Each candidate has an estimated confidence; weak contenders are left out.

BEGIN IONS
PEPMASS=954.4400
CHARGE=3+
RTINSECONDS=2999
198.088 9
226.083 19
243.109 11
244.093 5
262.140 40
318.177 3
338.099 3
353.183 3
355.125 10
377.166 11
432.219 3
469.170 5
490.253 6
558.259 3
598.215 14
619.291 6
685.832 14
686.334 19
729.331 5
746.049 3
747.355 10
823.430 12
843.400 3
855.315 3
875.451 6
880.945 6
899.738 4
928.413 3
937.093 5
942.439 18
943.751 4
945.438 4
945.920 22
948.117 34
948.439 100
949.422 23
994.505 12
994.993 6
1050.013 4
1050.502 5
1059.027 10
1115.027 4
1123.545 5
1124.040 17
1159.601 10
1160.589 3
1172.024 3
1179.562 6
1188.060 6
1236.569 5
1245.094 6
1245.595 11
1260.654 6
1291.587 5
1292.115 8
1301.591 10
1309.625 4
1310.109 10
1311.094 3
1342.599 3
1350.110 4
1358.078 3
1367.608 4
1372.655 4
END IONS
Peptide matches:
1. QNENEEENLDKEQTGNLKQELDDK with an M+1 precursor: likely, 80%
2. Q[Deamidated]NENEEENLDKEQTGNLKQELDDK: unlikely, 10%
3. anything else: unlikely, 10%
Species: Homo sapiens; Measured neutral mass: 2860.298 Da (M+1 peak)
Fragment matches for the first candidate:
226.083 b2-NH3+
243.109 b2+
244.093 internal-NE
262.140 y2+
355.125 b3-NH3+
377.166 y3+
469.170 b4-NH3+
490.253 y4+
598.215 b5-NH3+
619.291 y5+
686.334 y12-NH3++
729.331 y6-H2O+
747.355 y6+
823.430 y14++
855.315 b7-H2O+
875.451 y7+
880.945 y15++
948.117 parent-H2O+++
948.439 parent-NH3+++
994.505 y17++
1050.013 y18-H2O++
1050.502 y18-NH3++
1059.027 y18++
1115.027 y19-NH3++
1123.545 y19++
1124.040 y19++ M+1
1159.601 y10+
1179.562 y20-NH3++
1188.060 y20++
1236.569 y21-NH3++
1245.094 y21++
1245.595 y21++ M+1
1260.654 y11+
1291.587 b22-NH3++
1309.625 y22++

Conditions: Origin (species): Homo sapiens. Sample details: material: erythroid cells differentiated from umbilical cord blood; fraction: SCX fraction 2; method: label-free, Q Exactive. Digestion enzyme: trypsin. Tandem mass spectra were obtained by HCD.